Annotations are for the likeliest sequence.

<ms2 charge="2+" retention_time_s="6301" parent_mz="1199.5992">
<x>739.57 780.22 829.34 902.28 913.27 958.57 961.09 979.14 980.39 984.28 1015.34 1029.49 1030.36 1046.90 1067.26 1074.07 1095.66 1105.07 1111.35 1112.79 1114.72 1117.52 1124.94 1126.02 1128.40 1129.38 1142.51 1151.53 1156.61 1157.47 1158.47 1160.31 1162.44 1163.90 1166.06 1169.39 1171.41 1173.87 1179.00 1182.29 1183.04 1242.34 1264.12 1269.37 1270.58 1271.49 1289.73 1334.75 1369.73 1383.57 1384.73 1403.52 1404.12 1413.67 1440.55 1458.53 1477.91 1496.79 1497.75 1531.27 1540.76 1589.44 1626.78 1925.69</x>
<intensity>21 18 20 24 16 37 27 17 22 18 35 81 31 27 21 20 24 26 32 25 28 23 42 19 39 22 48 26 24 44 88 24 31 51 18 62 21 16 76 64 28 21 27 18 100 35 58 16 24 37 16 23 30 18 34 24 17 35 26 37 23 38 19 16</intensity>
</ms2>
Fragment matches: 829.34 y_7; 902.28 b_8; 958.57 y_8; 1015.34 b_9; 1029.49 y_9; 1030.36 y_9 iso1; 1128.40 b_10; 1129.38 b_10 iso1; 1157.47 y_10; 1270.58 y_11; 1271.49 y_11 iso1; 1369.73 b_12; 1383.57 y_12; 1384.73 y_12 iso1; 1440.55 b_13; 1496.79 y_13; 1497.75 y_13 iso1; 1925.69 b_17
Putative peptide: INC[+57.0215]GQAEELIIQAENELNLAR (prob. 90%)
PTMs: carbamidomethylation on C3
Elemental formula: C100H168N30O36S
Mass error: -5.0 ppm
Intensity explained: 32%
Backbone bonds with an ion: 8 of 20
Source protein: NADH dehydrogenase [ubiquinone] 1 alpha subcomplex subunit 5 (PIBRA_LOCUS7884, A0A9P0TML8)
Observed mass: 2397.184 Da

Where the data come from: Taxon: Pieris rapae rapae. Sperm from ejaculatory duct separated by panning in PBS with protease inhibitor, pelleted; tryptic peptides on 50 cm PepMap C18, 240 min gradient, Orbitrap Fusion Lumos DDA positive mode, CID MS2; label-free quantification in Proteome Discoverer 2.4. Sample conditions: health: wild-caught adult male. The peptides come from proteins digested with trypsin. Instrument: Orbitrap Fusion Lumos; fragmentation: CID. Low-resolution MS/MS; allow 0.5 m/z on fragment masses.